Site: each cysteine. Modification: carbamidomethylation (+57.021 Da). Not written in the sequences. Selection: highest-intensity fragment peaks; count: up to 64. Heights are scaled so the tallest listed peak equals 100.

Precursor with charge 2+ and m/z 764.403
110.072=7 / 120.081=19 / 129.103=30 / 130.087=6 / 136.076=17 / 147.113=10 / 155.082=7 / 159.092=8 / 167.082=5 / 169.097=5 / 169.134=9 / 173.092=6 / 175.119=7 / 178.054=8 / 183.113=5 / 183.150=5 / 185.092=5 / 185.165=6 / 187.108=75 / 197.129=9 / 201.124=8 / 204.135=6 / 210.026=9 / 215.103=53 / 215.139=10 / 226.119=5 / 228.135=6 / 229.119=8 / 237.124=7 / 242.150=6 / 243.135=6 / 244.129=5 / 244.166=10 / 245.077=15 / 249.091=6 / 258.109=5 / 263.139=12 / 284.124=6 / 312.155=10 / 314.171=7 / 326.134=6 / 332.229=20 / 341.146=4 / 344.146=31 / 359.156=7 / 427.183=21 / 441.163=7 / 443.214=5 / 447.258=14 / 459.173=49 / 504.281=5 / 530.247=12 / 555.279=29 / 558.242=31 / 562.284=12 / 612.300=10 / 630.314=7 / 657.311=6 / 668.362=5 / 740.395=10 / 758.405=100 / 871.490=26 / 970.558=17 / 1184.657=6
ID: DVEDVVIPVDDKGK [secure]
Monoisotopic mass: 1526.7828 Da
Explained intensity: 76%
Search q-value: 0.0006
Precursor neutral mass: 1526.791 Da
Termini: one end was not made by the enzyme
Peak labels: 758.405 y7 | 187.108 a2 | 215.103 b2 | 459.173 b4 | 344.146 b3 | 558.242 b5 | 129.103 y1-H2O | 555.279 int. PVDDK | 871.490 y8 | 427.183 int. PVDD | 332.229 y3 | 970.558 y9 | 245.077 int. ED | 447.258 y4 | 530.247 a5 | 562.284 y5 | 312.155 int. PVD | 147.113 y1 | 740.395 y7-H2O | 612.300 int. PVDDKG | 197.129 int. PV | 169.134 int. PV-CO | 201.124 int. VE-CO | 229.119 int. VE | 441.163 b4-H2O | 359.156 int. DDK | 314.171 int. DVV | 657.311 b6 | 326.134 b3-H2O | 1184.657 y11 | 204.135 y2 | 130.087 y1-NH3 | 244.129 int. DK | 443.214 int. VEDV

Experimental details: Sample conditions: organism: Montipora capitata; material: coral tissue and skeletal matrix. Proteins were digested with trypsin. Fragmentation by HCD; spectra measured on Q Exactive.